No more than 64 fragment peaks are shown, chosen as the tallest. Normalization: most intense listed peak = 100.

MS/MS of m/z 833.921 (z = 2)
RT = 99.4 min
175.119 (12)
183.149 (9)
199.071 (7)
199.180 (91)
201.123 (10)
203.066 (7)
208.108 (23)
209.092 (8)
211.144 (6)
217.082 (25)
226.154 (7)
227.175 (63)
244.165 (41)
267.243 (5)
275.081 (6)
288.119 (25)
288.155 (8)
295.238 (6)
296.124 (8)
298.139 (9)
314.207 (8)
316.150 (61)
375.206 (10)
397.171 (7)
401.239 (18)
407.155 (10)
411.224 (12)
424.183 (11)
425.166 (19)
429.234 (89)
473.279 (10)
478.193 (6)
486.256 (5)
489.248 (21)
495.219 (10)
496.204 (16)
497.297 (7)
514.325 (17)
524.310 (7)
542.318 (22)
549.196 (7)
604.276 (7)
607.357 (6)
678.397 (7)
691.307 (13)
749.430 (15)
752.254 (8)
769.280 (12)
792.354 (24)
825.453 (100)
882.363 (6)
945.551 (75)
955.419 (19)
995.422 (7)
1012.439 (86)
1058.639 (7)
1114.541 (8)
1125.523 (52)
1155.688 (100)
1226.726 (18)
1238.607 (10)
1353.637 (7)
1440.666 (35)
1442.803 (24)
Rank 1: IISDIIGYTSDNMPK - 99%
Elemental formula: C73H119N17O25S
Calculated mass: 1665.8284 Da
Explained intensity: 54%
Backbone bonds with an ion: 12 of 14
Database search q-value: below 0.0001
Precursor neutral mass: 1665.827 Da
Residues whose order the peaks leave open: P14-K15
Fragment matches: 244.165 y2, 375.206 y3, 489.248 y4, 604.276 y5, 691.307 y6, 792.354 y7, 955.419 y8, 1012.439 y9, 1125.523 y10, 1238.607 y11, 1353.637 y12, 1440.666 y13, 227.175 b2, 314.207 b3, 429.234 b4, 542.318 b5, 226.154 y2-18, 411.224 b4-18, 524.310 b5-18, 199.180 a2, 401.239 a4, 514.325 a5, 201.123 int. IS, 203.066 int. SD, 298.139 int. ISD-18, 316.150 int. ISD

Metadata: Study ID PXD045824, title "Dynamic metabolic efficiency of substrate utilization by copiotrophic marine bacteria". Organisms in this study: Alteromonas macleodii and Ruegeria pomeroyi DSS-3. The sample: strain: DSS-3; material: cells; medium: glucose + acetate. The protein sample was treated with trypsin for digestion. These spectra were measured on Orbitrap Fusion.